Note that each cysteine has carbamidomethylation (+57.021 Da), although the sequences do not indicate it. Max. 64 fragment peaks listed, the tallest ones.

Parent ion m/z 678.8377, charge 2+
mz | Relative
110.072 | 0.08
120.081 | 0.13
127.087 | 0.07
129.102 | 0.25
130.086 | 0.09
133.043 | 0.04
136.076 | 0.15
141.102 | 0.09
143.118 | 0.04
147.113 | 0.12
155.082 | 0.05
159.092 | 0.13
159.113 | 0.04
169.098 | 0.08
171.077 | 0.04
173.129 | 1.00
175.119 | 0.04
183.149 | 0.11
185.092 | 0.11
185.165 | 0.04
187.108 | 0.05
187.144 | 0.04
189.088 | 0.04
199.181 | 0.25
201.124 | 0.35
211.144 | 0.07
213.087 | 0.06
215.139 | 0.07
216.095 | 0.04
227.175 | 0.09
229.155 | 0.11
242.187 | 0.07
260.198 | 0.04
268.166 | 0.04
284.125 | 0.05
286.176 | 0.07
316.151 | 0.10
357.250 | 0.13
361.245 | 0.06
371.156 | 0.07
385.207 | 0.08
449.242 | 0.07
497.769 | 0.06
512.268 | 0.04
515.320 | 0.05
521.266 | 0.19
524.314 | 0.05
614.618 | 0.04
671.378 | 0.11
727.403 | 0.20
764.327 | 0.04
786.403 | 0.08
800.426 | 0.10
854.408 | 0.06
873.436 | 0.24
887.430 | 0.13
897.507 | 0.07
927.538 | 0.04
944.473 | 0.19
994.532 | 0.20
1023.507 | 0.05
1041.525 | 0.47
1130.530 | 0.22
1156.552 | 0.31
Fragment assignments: 147.113 (y1); 260.198 (y2); 361.245 (y3); 671.378 (y5); 786.403 (y6); 873.436 (y7); 944.473 (y8); 1041.525 (y9); 521.266 (y9^2); 1156.552 (y10); 201.124 (b2); 316.151 (b3); 129.102 (y1-H2O); 130.086 (y1-NH3); 242.187 (y2-H2O); 1023.507 (y9-H2O); 173.129 (a2); 141.102 (PA-CO internal); 169.098 (PA internal); 185.092 (DP-CO internal); 187.144 (TL-CO internal); 213.087 (DP internal); 215.139 (TL internal); 284.125 (DPA internal); 371.156 (DPAS internal); 120.081 (immonium F); 136.076 (immonium Y)
Potential peptides:
1) TVDPASDFYTLK | 0.99
Calculated monoisotopic mass: 1355.6609 Da | Precursor error: -0.0 ppm | Organism: Saccharomyces cerevisiae | Neutral mass: 1355.661 Da

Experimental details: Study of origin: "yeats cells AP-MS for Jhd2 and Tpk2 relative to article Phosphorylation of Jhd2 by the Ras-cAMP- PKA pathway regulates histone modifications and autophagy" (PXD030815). Biological source: Saccharomyces cerevisiae. The sample: material: affinity-purified protein complexes from cell lysate; medium: YPD rich medium; time: grown to OD600 1.0; extract: anti-FLAG or IgG bead affinity purification, on-bead trypsin digest. Protease: trypsin. Acquisition details: instrument Q Exactive HF, fragmentation HCD.